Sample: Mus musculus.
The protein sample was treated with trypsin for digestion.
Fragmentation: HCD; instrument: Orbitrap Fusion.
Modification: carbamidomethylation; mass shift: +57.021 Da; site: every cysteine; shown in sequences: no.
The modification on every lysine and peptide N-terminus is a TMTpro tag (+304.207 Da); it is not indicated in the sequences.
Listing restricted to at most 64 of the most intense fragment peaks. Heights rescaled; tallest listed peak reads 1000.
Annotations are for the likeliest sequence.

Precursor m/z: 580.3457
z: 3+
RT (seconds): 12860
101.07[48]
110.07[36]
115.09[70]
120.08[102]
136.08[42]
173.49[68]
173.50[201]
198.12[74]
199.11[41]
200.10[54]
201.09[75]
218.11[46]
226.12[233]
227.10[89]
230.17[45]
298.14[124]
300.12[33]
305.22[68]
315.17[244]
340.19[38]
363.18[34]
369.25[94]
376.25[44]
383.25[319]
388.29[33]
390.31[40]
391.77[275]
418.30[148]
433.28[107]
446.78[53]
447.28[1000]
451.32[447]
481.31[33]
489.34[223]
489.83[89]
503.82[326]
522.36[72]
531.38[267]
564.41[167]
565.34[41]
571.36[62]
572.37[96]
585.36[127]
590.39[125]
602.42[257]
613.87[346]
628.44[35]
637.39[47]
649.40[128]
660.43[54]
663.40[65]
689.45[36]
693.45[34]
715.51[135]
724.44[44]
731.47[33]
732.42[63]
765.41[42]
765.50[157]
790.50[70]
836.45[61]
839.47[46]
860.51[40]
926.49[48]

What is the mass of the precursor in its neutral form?
That works out to 1738.015 Da: (m/z − 1.00728) × 3.

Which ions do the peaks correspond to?
218.11 y2 +QA, 315.17 y3 +P, 418.30 b1 +L, 531.38 b2 +L, 628.44 b3 +P, 765.50 b4 +H, 383.25 b4^2+, 447.28 b5^2+ +Q, 503.82 b6^2+ +L, 585.36 b7^2+ +Y, 613.87 b8^2+ +G, 663.40 b9^2+ +V, 200.10 y2-H2O, 201.09 y2-NH3, 298.14 y3-NH3, 390.31 a1, 198.12 int. PQ-CO, 226.12 int. PQ, 363.18 int. PHQ, 101.07 imm. Q, 110.07 imm. H, 136.08 imm. Y, 305.22 cleaved tag

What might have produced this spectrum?
LLPHQLYGVVPQA
Conf.: almost certain, 99%

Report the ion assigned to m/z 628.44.
At m/z 628.44: b3, corresponding to the first 3 residues (LLP), charge 1+.

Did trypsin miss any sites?
The peptide contains none.